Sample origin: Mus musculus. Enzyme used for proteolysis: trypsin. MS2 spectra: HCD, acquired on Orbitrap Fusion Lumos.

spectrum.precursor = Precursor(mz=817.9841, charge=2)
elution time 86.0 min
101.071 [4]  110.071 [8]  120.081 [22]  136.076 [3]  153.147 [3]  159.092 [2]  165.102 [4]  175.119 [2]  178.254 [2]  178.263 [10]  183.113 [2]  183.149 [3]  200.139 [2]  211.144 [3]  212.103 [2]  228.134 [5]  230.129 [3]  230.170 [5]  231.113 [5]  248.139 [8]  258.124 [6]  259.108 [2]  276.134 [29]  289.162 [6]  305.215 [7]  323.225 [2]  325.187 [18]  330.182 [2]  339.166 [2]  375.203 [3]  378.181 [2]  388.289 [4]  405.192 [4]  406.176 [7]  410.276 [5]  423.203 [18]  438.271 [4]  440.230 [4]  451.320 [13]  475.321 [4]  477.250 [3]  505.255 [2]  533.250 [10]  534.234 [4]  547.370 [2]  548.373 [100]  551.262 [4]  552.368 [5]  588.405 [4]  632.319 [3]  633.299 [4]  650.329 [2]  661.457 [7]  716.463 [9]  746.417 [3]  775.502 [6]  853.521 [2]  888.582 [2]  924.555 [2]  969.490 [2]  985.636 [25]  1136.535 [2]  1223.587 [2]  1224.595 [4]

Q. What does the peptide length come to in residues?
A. Peptide length = 11 residues.

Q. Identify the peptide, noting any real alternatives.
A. QFFQVPLNIPK(tmtpro)
Probability: 99%

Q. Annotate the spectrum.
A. 451.320 (y1); 548.373 (y2); 661.457 (y3); 775.502 (y4); 888.582 (y5); 985.636 (y6); 276.134 (b2); 423.203 (b3); 551.262 (b4); 650.329 (b5); 258.124 (b2-H2O); 259.108 (b2-NH3); 405.192 (b3-H2O); 406.176 (b3-NH3); 533.250 (b4-H2O); 534.234 (b4-NH3); 632.319 (b5-H2O); 633.299 (b5-NH3); 101.071 (a1); 248.139 (a2); 183.149 (internal PL-CO); 200.139 (internal QV-CO); 211.144 (internal PL); 228.134 (internal QV); 325.187 (internal QVP); 375.203 (internal FQV); 438.271 (internal QVPL); 120.081 (Imm-F); 305.215 (intact tag)

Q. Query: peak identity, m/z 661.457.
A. It is y3 at m/z 661.457: the last 3 residues (IPK), charge 1+.

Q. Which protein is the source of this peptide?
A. Glutathione S-transferase kappa 1 (Gstk1, Q9DCM2), residues 75 to 85.